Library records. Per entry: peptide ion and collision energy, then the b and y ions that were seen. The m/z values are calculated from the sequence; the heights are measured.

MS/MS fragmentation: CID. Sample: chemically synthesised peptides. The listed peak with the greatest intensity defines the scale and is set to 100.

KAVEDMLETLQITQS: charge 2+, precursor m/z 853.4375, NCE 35
mz: 1506.736, int: 2 y13
mz: 1472.766, int: 37 b13
mz: 1407.667, int: 4 y12
mz: 1371.719, int: 100 b12
mz: 1278.625, int: 2 y11
mz: 1258.635, int: 61 b11
mz: 1163.598, int: 5 y10
mz: 1130.576, int: 81 b10
mz: 1032.557, int: 11 y9
mz: 1017.492, int: 33 b9
mz: 919.473, int: 23 y8
mz: 916.444, int: 70 b8
mz: 800.916, int: 61 b14^2
mz: 790.430, int: 35 y7
mz: 787.402, int: 48 b7
mz: 736.887, int: 38 b13^2
mz: 689.383, int: 14 y6
mz: 686.363, int: 35 b12^2
mz: 674.318, int: 19 b6
mz: 629.821, int: 19 b11^2
mz: 576.299, int: 32 y5
mz: 565.792, int: 2 b10^2
mz: 543.277, int: 9 b5
mz: 509.250, int: 1 b9^2
mz: 458.726, int: 1 b8^2
mz: 448.240, int: 14 y4
mz: 428.250, int: 5 b4
mz: 394.205, int: 1 b7^2
mz: 335.156, int: 22 y3
mz: 299.208, int: 2 b3

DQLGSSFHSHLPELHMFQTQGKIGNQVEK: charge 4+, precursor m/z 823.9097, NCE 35
mz: 1816.844, int: 1 b16
mz: 1685.803, int: 1 b15
mz: 1607.821, int: 1 y14
mz: 1548.744, int: 1 b14
mz: 1476.781, int: 1 y13
mz: 1435.660, int: 1 b13
mz: 1396.700, int: 1 y24^2
mz: 1395.674, int: 1 b25^2
mz: 1329.712, int: 1 y12
mz: 1306.617, int: 1 b12
mz: 1279.650, int: 1 y22^2
mz: 1253.600, int: 2 b22^2
mz: 1209.565, int: 10 b11
mz: 1201.654, int: 3 y11
mz: 1189.553, int: 1 b21^2
mz: 1167.605, int: 1 y20^2
mz: 1161.042, int: 3 b20^2
mz: 1100.606, int: 1 y10
mz: 1099.075, int: 4 y19^2
mz: 1096.481, int: 5 b10
mz: 1059.868, int: 1 y28^3
mz: 1049.509, int: 6 b28^3
mz: 1046.489, int: 2 b18^2
mz: 1042.533, int: 48 y18^2
mz: 1006.494, int: 3 b27^3
mz: 994.007, int: 3 y17^2
mz: 982.460, int: 3 b17^2
mz: 979.487, int: 100 y26^3
mz: 973.472, int: 21 b26^3
mz: 972.547, int: 4 y9
mz: 960.480, int: 19 y25^3
mz: 959.422, int: 1 b9
mz: 931.469, int: 14 y24^3
mz: 930.785, int: 2 b25^3
mz: 929.486, int: 5 y16^2
mz: 915.526, int: 1 y8
mz: 908.925, int: 3 b16^2
mz: 902.459, int: 6 y23^3
mz: 892.771, int: 1 b24^3
mz: 873.764, int: 9 b23^3
mz: 872.944, int: 10 y15^2
mz: 853.436, int: 14 y22^3
mz: 843.405, int: 5 b15^2
mz: 807.750, int: 5 y21^3
mz: 804.414, int: 18 y14^2
mz: 793.371, int: 1 b21^3
mz: 787.431, int: 11 y7
mz: 778.739, int: 1 y20^3
mz: 774.876, int: 8 b14^2
mz: 738.894, int: 7 y13^2
mz: 735.331, int: 4 b7
mz: 733.053, int: 8 y19^3
mz: 718.334, int: 7 b13^2
mz: 697.995, int: 2 b18^3
mz: 695.358, int: 44 y18^3
mz: 674.347, int: 8 y6
mz: 665.360, int: 1 y12^2
mz: 663.007, int: 1 y17^3
mz: 655.309, int: 1 b17^3
mz: 653.812, int: 1 b12^2
mz: 619.993, int: 5 y16^3
mz: 617.325, int: 1 y5
mz: 606.286, int: 1 b16^3
mz: 605.286, int: 12 b11^2
mz: 601.330, int: 1 y11^2
mz: 588.262, int: 1 b6
mz: 582.298, int: 5 y15^3
mz: 562.606, int: 1 b15^3
mz: 550.807, int: 1 y10^2
mz: 548.744, int: 5 b10^2
mz: 536.612, int: 1 y14^3
mz: 503.282, int: 1 y4
mz: 501.230, int: 1 b5
mz: 492.932, int: 1 y13^3
mz: 458.267, int: 1 y8^2
mz: 443.909, int: 1 y12^3
mz: 436.211, int: 1 b12^3
mz: 414.198, int: 1 b4
mz: 401.223, int: 1 y11^3
mz: 375.224, int: 1 y3
mz: 367.540, int: 1 y10^3
mz: 366.165, int: 1 b10^3
mz: 357.177, int: 4 b3
mz: 337.677, int: 1 y6^2
mz: 276.155, int: 1 y2
mz: 244.093, int: 5 b2

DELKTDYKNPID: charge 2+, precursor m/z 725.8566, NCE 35
mz: 1206.636, int: 1 y10
mz: 1204.584, int: 1 b10
mz: 1107.532, int: 25 b9
mz: 1093.552, int: 9 y9
mz: 993.489, int: 27 b8
mz: 965.457, int: 43 y8
mz: 865.394, int: 21 b7
mz: 864.410, int: 13 y7
mz: 749.383, int: 28 y6
mz: 702.330, int: 36 b6
mz: 668.343, int: 36 y11^2
mz: 659.338, int: 100 b11^2
mz: 603.822, int: 54 y10^2
mz: 602.796, int: 17 b10^2
mz: 587.304, int: 12 b5
mz: 586.320, int: 13 y5
mz: 554.269, int: 4 b9^2
mz: 547.280, int: 12 y9^2
mz: 497.248, int: 1 b8^2
mz: 486.256, int: 6 b4
mz: 483.232, int: 1 y8^2
mz: 458.225, int: 18 y4
mz: 433.201, int: 1 b7^2
mz: 358.161, int: 10 b3
mz: 344.182, int: 28 y3
mz: 247.129, int: 2 y2
mz: 245.077, int: 11 b2

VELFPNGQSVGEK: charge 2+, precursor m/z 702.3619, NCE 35
mz: 1304.648, int: 1 y12
mz: 1257.611, int: 1 b12
mz: 1175.605, int: 7 y11
mz: 1128.568, int: 1 b11
mz: 1071.547, int: 3 b10
mz: 1062.521, int: 17 y10
mz: 972.479, int: 1 b9
mz: 915.453, int: 100 y9
mz: 885.446, int: 1 b8
mz: 818.400, int: 3 y8
mz: 757.388, int: 1 b7
mz: 704.357, int: 1 y7
mz: 652.828, int: 1 y12^2
mz: 647.336, int: 1 y6
mz: 588.306, int: 11 y11^2
mz: 586.324, int: 1 b5
mz: 531.764, int: 11 y10^2
mz: 519.277, int: 2 y5
mz: 489.271, int: 14 b4
mz: 458.230, int: 14 y9^2
mz: 432.245, int: 1 y4
mz: 409.704, int: 1 y8^2
mz: 342.202, int: 17 b3
mz: 333.177, int: 3 y3
mz: 324.172, int: 1 y6^2
mz: 276.155, int: 1 y2
mz: 229.118, int: 9 b2

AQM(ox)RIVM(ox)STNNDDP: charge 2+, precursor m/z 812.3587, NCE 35
mz: 1508.647, int: 1 b13
mz: 1424.615, int: 1 y12
mz: 1393.620, int: 4 b12
mz: 1278.593, int: 2 b11
mz: 1277.579, int: 1 y11
mz: 1164.550, int: 6 b10
mz: 1121.478, int: 1 y10
mz: 1050.507, int: 12 b9
mz: 1008.394, int: 4 y9
mz: 949.459, int: 7 b8
mz: 909.325, int: 11 y8
mz: 862.427, int: 25 b7
mz: 762.290, int: 10 y7
mz: 754.827, int: 100 b13^2
mz: 715.392, int: 28 b6
mz: 712.811, int: 3 y12^2
mz: 697.314, int: 18 b12^2
mz: 675.258, int: 3 y6
mz: 639.800, int: 5 b11^2
mz: 639.293, int: 1 y11^2
mz: 616.324, int: 7 b5
mz: 582.779, int: 4 b10^2
mz: 574.210, int: 4 y5
mz: 525.757, int: 1 b9^2
mz: 503.239, int: 3 b4
mz: 475.233, int: 1 b8^2
mz: 460.167, int: 2 y4
mz: 347.138, int: 1 b3
mz: 346.124, int: 1 y3
mz: 231.098, int: 1 y2

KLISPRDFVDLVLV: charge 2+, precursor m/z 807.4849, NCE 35
mz: 1496.884, int: 1 b13
mz: 1485.868, int: 1 y13
mz: 1383.799, int: 5 b12
mz: 1372.783, int: 1 y12
mz: 1284.731, int: 3 b11
mz: 1259.699, int: 2 y11
mz: 1172.667, int: 5 y10
mz: 1171.647, int: 4 b10
mz: 1075.615, int: 1 y9
mz: 1056.620, int: 4 b9
mz: 957.552, int: 1 b8
mz: 919.513, int: 1 y8
mz: 810.483, int: 1 b7
mz: 748.945, int: 88 b13^2
mz: 743.437, int: 1 y13^2
mz: 695.456, int: 2 b6
mz: 692.403, int: 100 b12^2
mz: 657.418, int: 1 y6
mz: 642.869, int: 16 b11^2
mz: 630.353, int: 1 y11^2
mz: 586.837, int: 4 y10^2
mz: 586.327, int: 5 b10^2
mz: 558.350, int: 1 y5
mz: 539.355, int: 1 b5
mz: 538.311, int: 1 y9^2
mz: 528.814, int: 1 b9^2
mz: 479.279, int: 1 b8^2
mz: 443.323, int: 1 y4
mz: 442.302, int: 1 b4
mz: 355.270, int: 1 b3
mz: 330.239, int: 1 y3
mz: 242.186, int: 1 b2
mz: 231.170, int: 1 y2

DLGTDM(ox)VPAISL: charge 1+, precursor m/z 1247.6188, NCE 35
mz: 1132.592, int: 1 y11
mz: 1116.524, int: 31 b11
mz: 1029.492, int: 100 b10
mz: 1019.508, int: 11 y10
mz: 962.486, int: 1 y9
mz: 916.408, int: 11 b9
mz: 861.439, int: 6 y8
mz: 845.371, int: 1 b8
mz: 748.318, int: 45 b7
mz: 746.412, int: 4 y7
mz: 649.250, int: 2 b6
mz: 599.376, int: 4 y6
mz: 502.214, int: 2 b5
mz: 500.308, int: 31 y5
mz: 387.187, int: 1 b4

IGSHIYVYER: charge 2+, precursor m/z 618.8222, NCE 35
mz: 1123.553, int: 2 y9
mz: 1066.532, int: 2 y8
mz: 1062.526, int: 6 b9
mz: 979.500, int: 5 y7
mz: 933.483, int: 3 b8
mz: 842.441, int: 49 y6
mz: 770.420, int: 9 b7
mz: 729.357, int: 100 y5
mz: 671.351, int: 8 b6
mz: 566.293, int: 17 y4
mz: 562.280, int: 29 y9^2
mz: 533.769, int: 25 y8^2
mz: 531.766, int: 1 b9^2
mz: 508.288, int: 34 b5
mz: 490.253, int: 48 y7^2
mz: 467.245, int: 16 b8^2
mz: 467.225, int: 16 y3
mz: 421.724, int: 1 y6^2
mz: 395.204, int: 14 b4
mz: 365.182, int: 1 y5^2
mz: 336.179, int: 1 b6^2
mz: 304.162, int: 2 y2
mz: 258.145, int: 1 b3
mz: 175.119, int: 1 y1

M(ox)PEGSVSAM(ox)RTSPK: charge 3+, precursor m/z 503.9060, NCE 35
mz: 1179.513, int: 1 b11
mz: 992.519, int: 1 y9
mz: 922.365, int: 1 b9
mz: 893.451, int: 2 y8
mz: 806.419, int: 1 y7
mz: 775.329, int: 1 b8
mz: 735.382, int: 1 y6
mz: 704.292, int: 1 b7
mz: 682.303, int: 97 b13^2
mz: 681.838, int: 97 y13^2
mz: 633.776, int: 100 b12^2
mz: 633.311, int: 100 y12^2
mz: 617.260, int: 5 b6
mz: 588.346, int: 6 y5
mz: 568.790, int: 94 y11^2
mz: 540.279, int: 14 y10^2
mz: 539.736, int: 4 b10^2
mz: 496.763, int: 81 y9^2
mz: 447.229, int: 35 y8^2
mz: 432.245, int: 3 y4
mz: 431.159, int: 3 b4
mz: 403.713, int: 16 y7^2
mz: 374.138, int: 13 b3
mz: 368.195, int: 5 y6^2
mz: 331.198, int: 2 y3
mz: 245.095, int: 16 b2
mz: 244.166, int: 7 y2
mz: 216.626, int: 1 y4^2
mz: 166.102, int: 1 y3^2
mz: 147.113, int: 1 y1